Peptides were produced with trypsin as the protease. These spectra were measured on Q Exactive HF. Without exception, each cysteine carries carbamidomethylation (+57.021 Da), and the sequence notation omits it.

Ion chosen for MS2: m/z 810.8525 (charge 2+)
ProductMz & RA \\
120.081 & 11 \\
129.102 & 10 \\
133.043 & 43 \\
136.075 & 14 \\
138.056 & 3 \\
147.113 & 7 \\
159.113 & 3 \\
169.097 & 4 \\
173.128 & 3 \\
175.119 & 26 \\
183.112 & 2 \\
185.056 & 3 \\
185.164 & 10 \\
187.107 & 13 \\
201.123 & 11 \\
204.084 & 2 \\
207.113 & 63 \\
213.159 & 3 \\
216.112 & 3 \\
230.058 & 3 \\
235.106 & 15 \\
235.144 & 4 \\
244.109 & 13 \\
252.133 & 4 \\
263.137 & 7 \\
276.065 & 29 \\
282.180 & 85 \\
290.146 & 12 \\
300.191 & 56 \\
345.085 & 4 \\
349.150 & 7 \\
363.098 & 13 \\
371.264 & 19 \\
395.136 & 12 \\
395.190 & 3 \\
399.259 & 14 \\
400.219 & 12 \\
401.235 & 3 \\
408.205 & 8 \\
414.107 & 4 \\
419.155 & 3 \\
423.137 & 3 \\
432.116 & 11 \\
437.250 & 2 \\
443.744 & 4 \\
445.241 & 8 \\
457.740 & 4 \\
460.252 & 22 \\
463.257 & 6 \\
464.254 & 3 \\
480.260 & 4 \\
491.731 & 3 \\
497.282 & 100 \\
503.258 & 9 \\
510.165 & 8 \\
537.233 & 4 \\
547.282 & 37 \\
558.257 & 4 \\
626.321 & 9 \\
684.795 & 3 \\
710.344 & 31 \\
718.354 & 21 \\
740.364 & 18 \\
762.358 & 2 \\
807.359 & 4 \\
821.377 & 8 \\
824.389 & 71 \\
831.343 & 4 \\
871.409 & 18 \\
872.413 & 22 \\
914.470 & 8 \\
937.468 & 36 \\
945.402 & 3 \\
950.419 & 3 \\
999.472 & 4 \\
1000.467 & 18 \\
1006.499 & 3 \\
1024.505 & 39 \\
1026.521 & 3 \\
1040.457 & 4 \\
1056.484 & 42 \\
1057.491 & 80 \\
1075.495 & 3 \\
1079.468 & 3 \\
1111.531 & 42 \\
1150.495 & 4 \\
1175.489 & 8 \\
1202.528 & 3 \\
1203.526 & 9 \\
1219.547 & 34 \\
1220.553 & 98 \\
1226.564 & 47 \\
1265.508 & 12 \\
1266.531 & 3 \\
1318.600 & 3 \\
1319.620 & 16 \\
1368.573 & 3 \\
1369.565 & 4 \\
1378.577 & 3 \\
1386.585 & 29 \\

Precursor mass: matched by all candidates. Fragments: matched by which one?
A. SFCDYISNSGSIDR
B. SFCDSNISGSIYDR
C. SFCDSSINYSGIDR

C, SFCDSSINYSGIDR. b and y ion matches: 9 for A, 10 for B and 14 for C.

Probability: 99%
Peak labels: y1 = 175.119, y2 = 290.146, y4 = 460.252, y5 = 547.282, y6 = 710.344, y7 = 824.389, y8 = 937.468, y9 = 1024.505, y10 = 1111.531, y11 = 1226.564, y12 = 1386.585, b2 = 235.106, b3 = 395.136, b4 = 510.165, y7-NH3 = 807.359, y9-H2O = 1006.499, y12-H2O = 1368.573, y12-NH3 = 1369.565, y12-H2O 2+ = 684.795, a2 = 207.113, int CDS-H2O = 345.085, int CDS = 363.098, imm. F = 120.081, imm. C(cam) = 133.043, imm. Y = 136.075
Another precursor seems to contribute: VSLVYGQMNEPPGAR (2+, m/z 809.41): b2 = 187.107, b3 = 300.191, b4 = 399.259, y5 = 497.282, y6 = 626.321, y7 = 740.364, y8 = 871.409, y9 = 999.472, y10 = 1056.484, y11 = 1219.547